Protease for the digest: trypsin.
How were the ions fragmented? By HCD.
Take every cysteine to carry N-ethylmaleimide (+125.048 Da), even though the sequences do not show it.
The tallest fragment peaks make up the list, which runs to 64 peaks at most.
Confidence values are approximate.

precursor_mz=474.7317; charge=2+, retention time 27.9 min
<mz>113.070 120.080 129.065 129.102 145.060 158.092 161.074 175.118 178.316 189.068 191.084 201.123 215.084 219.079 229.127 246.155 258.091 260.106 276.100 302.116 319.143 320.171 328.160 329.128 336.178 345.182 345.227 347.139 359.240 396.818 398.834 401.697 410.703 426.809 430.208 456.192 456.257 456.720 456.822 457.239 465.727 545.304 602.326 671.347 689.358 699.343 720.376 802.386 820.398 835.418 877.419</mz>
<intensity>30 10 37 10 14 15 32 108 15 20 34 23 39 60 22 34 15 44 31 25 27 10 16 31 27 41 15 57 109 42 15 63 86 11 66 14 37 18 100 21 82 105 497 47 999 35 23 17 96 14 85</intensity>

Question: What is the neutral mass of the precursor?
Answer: 947.449 Da, where the mass equals 2 times (m/z − 1.00728).

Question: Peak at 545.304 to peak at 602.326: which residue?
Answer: Gap 57.022: glycine (G), residue mass 57.021.

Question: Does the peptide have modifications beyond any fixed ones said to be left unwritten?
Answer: No.

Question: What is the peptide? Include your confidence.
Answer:
1. AGMSGADLAR	confident, 99%

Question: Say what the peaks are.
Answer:
129.065 b2+
145.060 int. SG
158.092 y1-NH3+
161.074 int. GM-CO
175.118 y1+
189.068 int. GM
191.084 int. MS-CO
219.079 int. MS
229.127 y2-NH3+
246.155 y2+
258.091 int. GMS-H2O
260.106 b3+
276.100 int. GMS
319.143 a4+
329.128 b4-H2O+
336.178 y7-H2O++
345.182 y7++
347.139 b4+
359.240 y3+
401.697 y8-H2O++
410.703 y8++
430.208 y9-H2O++
456.257 y4-H2O+
457.239 y4-NH3+
465.727 parent-H2O++
545.304 y5+
602.326 y6+
671.347 y7-H2O+
689.358 y7+
802.386 y8-H2O+
820.398 y8+
877.419 y9+